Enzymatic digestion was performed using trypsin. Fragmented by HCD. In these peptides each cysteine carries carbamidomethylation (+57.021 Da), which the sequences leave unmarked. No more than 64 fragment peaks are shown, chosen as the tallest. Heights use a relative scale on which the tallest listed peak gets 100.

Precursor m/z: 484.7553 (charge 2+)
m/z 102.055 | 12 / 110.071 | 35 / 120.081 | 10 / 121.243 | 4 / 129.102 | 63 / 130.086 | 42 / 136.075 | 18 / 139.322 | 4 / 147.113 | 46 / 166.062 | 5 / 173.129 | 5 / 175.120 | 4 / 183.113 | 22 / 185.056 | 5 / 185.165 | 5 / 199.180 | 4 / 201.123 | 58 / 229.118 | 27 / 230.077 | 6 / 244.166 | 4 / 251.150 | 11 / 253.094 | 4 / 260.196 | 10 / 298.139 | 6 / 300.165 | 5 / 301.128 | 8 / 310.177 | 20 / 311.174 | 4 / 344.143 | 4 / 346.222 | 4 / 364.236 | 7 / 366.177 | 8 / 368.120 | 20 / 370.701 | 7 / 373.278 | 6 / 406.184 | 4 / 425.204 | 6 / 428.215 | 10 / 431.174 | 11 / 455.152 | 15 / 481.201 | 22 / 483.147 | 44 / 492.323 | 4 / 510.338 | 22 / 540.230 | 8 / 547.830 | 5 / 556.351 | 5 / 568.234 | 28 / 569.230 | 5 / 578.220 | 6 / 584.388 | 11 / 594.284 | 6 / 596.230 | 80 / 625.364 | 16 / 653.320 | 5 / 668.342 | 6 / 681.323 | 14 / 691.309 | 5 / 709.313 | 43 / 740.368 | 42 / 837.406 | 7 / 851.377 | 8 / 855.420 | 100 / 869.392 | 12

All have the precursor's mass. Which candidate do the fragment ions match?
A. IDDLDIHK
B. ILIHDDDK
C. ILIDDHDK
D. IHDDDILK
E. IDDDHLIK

Option E. Matched b and y ion counts: 7 for A, 3 for B, 3 for C, 10 for D and 12 for E.

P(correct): 0.99
Identified fragments: {"110.071": "imm H", "129.102": "y1-H2O", "130.086": "y1-NH3", "147.113": "y1", "201.123": "a2", "229.118": "b2", "251.150": "int HL", "253.094": "int DH", "260.196": "y2", "344.143": "b3", "364.236": "int HLI", "366.177": "int DHL", "368.120": "int DDH", "370.701": "y6++", "373.278": "y3", "428.215": "y7++", "481.201": "int DDHL", "483.147": "int DDDH", "510.338": "y4", "568.234": "a5", "578.220": "b5-H2O", "596.230": "b5", "625.364": "y5", "681.323": "a6", "691.309": "b6-H2O", "709.313": "b6", "837.406": "y7-H2O", "855.420": "y7"}